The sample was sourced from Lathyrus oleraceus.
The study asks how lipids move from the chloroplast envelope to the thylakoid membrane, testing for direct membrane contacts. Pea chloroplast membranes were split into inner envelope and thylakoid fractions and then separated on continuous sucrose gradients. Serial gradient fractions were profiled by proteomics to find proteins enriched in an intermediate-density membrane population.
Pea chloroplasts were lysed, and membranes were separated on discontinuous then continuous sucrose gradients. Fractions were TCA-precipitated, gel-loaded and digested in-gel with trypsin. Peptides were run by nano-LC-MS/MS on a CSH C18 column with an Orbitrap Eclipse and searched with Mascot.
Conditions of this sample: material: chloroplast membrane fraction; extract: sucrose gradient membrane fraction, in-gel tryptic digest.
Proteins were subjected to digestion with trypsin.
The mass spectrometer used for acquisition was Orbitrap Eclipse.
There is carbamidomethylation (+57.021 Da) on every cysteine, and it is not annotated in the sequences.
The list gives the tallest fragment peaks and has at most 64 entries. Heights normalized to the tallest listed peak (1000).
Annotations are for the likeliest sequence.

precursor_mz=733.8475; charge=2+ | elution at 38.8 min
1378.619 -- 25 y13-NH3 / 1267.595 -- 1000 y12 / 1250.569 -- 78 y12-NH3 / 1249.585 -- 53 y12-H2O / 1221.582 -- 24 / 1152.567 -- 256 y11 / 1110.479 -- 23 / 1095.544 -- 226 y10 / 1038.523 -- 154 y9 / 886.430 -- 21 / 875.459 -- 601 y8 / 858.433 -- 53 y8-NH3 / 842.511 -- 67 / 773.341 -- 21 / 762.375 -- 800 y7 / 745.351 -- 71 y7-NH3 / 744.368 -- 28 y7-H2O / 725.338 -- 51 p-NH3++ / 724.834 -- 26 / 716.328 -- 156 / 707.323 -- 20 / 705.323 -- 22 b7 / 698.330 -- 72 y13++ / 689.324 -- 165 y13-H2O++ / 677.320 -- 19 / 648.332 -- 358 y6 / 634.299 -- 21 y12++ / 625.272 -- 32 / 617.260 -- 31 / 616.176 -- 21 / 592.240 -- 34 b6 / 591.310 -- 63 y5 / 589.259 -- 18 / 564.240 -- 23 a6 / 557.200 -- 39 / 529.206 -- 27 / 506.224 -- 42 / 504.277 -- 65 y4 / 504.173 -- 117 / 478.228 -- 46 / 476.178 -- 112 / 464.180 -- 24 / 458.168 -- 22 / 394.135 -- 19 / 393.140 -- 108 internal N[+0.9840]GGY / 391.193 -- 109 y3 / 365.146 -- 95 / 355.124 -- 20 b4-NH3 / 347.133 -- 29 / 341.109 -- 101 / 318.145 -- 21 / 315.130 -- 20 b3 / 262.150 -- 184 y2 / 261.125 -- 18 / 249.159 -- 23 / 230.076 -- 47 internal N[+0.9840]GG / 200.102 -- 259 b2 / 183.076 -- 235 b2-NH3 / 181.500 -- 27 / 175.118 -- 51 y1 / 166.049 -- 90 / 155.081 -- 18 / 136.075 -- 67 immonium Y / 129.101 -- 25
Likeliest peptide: AQN[+0.9840]GGYINGSIESR
Assignment confidence: very strong, 99%
Not ruled out: none
Molecular formula: C60H95N19O24
Precursor mass error: +0.5 ppm
Intensity explained: 79%
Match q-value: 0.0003
Protein: Inactive ATP-dependent zinc metalloprotease FTSHI 5 (KIW84_063900, A0A9D4WB26)
Protein's organism: Pisum sativum
Observed mass: 1465.680 Da
Residues the ladder does not order: none